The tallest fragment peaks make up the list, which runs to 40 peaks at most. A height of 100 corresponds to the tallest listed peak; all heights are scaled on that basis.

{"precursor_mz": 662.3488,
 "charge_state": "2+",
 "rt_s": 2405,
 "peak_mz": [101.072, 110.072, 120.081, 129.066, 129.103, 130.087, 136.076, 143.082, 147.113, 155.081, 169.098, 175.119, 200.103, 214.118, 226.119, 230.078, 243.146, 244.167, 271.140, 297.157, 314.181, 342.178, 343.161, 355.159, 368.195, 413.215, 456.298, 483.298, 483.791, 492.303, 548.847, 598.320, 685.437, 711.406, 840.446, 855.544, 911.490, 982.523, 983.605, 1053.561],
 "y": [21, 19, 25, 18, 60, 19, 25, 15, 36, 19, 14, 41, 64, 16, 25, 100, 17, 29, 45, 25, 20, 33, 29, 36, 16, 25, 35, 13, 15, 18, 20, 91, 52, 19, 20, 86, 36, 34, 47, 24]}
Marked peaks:
m/z 147.113: y1 +K
m/z 244.167: y2 +P
m/z 598.320: y5 +PQE
m/z 711.406: y6 +I
m/z 840.446: y7 +E
m/z 911.490: y8 +A
m/z 982.523: y9 +A
m/z 1053.561: y10 +A
m/z 129.066: b2 +GA
m/z 200.103: b3 +A
m/z 271.140: b4 +A
m/z 342.178: b5 +A
m/z 413.215: b6 +A
m/z 129.103: y1-H2O
m/z 130.087: y1-NH3
m/z 101.072: a2
m/z 243.146: a4
m/z 314.181: a5
m/z 214.118: int AAA
m/z 343.161: int AAAE
m/z 355.159: int PQE
Putative peptide: GAAAAAAEIPQEPK [0.99]
Modifications: none | Elemental formula: C57H94N16O20 | Calculated monoisotopic mass: 1322.6830 Da | Share of listed intensity explained: 53% | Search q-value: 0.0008 | From protein: Protein disulfide-isomerase (Esi_0000_0146, D8LB12) | Taxon: Ectocarpus siliculosus | Precursor neutral mass: 1322.683 Da | Peptide ends: one end was not made by the enzyme

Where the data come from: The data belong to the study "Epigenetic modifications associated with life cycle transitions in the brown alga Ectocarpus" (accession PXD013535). Taxon: Ectocarpus siliculosus. Peptides were generated by digestion with trypsin. Measured on Q Exactive HF-X (HCD).